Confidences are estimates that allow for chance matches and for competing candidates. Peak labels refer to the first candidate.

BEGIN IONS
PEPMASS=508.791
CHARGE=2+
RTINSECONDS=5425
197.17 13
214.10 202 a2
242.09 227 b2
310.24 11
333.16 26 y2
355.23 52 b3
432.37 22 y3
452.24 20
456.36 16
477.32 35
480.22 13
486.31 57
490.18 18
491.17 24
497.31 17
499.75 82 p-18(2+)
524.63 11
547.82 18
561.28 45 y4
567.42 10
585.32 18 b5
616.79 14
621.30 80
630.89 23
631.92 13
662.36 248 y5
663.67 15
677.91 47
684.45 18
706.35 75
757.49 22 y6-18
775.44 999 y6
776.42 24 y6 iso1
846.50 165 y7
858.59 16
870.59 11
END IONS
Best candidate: [Carbamidomethyl]-IALTEVWK - 0.60
Precursor neutral mass: 1015.567 Da

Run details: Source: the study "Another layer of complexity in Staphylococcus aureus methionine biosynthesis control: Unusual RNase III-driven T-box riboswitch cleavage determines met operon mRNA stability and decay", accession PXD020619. Sample source (organism): Staphylococcus aureus subsp. aureus str. Newman. Enzyme used for proteolysis: trypsin. The fragments were produced by CID. Fragment m/z values are accurate only to about 0.5.